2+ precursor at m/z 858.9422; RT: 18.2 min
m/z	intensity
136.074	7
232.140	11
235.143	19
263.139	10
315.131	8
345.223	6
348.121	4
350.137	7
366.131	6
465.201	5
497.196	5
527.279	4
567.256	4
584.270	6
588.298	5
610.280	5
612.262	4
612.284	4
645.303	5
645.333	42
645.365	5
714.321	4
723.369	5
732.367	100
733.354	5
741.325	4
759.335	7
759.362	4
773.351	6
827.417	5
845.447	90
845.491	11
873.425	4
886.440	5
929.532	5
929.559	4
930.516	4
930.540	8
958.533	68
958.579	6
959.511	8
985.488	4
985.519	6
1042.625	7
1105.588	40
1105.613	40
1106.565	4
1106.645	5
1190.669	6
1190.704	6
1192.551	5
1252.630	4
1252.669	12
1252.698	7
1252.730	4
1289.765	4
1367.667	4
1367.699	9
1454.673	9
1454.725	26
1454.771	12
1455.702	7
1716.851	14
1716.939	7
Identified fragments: 136.074 -> immonium Y | 232.140 -> y(2) | 235.143 -> a(2) | 263.139 -> b(2) | 345.223 -> y(3) | 348.121 -> int. YSD-H2O | 350.137 -> int. SDF | 366.131 -> int. YSD | 465.201 -> b(4) | 584.270 -> a(5) | 612.262 -> b(5) | 645.333 -> y(6) | 732.367 -> y(7) | 741.325 -> b(6)-H2O | 759.335 -> b(6) | 845.447 -> y(8) | 958.533 -> y(9) | 985.488 -> b(8) | 1105.588 -> y(10) | 1252.669 -> y(11) | 1367.699 -> y(12) | 1454.725 -> y(13) | 1716.851 -> precursor
Top hit: VYSDFFLLSGNEIGR
Match confidence: almost certain
Elemental formula: C79H117N19O24; Theoretical neutral mass: 1715.8519 Da; Matched intensity: 65%; Backbone bonds with an ion: 10 of 14; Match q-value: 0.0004; Observed mass: 1715.870 Da; Order not fixed by the main ion series: V1-Y2, G10-E12, G14-R15

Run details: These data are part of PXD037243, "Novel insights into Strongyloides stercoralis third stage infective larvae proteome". organism=Strongyloides stercoralis. The sample: material: infective third-stage larvae (iL3); time: 3 days agar plate culture; extract: RapiGest SF in TEAB lysate, tryptic digest. The protease used was trypsin. The instrument used was TripleTOF 5600.